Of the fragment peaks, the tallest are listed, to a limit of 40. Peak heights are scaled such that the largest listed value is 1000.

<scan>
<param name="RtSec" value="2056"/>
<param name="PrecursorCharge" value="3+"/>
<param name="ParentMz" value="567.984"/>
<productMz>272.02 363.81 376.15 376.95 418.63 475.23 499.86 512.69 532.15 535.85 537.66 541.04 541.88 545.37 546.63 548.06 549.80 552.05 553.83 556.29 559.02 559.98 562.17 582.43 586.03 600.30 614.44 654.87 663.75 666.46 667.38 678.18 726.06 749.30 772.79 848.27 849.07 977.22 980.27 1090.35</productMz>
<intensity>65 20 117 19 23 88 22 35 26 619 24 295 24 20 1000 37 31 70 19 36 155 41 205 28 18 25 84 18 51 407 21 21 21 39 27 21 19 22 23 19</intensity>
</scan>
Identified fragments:
| m/z | ion |
|---|---|
| 376.15 | y1 +K[TMT6plex] |
| 475.23 | y2 +V |
| 512.69 | y7++ |
| 678.18 | b4 |
| 749.30 | b5 +A |
| 848.27 | b6 +V |
| 614.44 | b9++ +QNH |
| 663.75 | b10++ +V |
| 562.17 | precursor-H2O+++ |
Proposed peptide: [TMT6plex]-TM[Oxidation]AEAVQNHVK[TMT6plex] - 0.90
Modifications: a TMT 6/10/11-plex tag on the N-terminus, oxidation on M2 and a TMT 6/10/11-plex tag on K11
Formula: C67[13C]8H126N18[15N]2O22S
Explained intensity: 17%
Bond coverage: 5 of 10
From protein: Thioredoxin reductase 2, mitochondrial (Txnrd2, Q9JLT4)
Location: 127-137
Protein's organism: Mus musculus
Observed mass: 1700.930 Da

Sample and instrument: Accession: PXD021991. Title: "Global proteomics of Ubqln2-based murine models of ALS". The study's record names Homo sapiens and Mus musculus. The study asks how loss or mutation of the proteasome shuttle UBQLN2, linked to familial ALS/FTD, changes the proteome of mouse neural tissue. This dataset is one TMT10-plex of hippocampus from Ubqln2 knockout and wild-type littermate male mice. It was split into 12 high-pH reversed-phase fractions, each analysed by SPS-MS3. Sample details: material: hippocampus; tmt channels: Ubqln2 knockout and wild type littermates mixed; method: TMT10-plex SPS-MS3, Orbitrap Fusion; fraction: 8. Proteins were digested with trypsin. Peptides were fragmented with CID. MS2 resolution: low (0.5 m/z tolerance).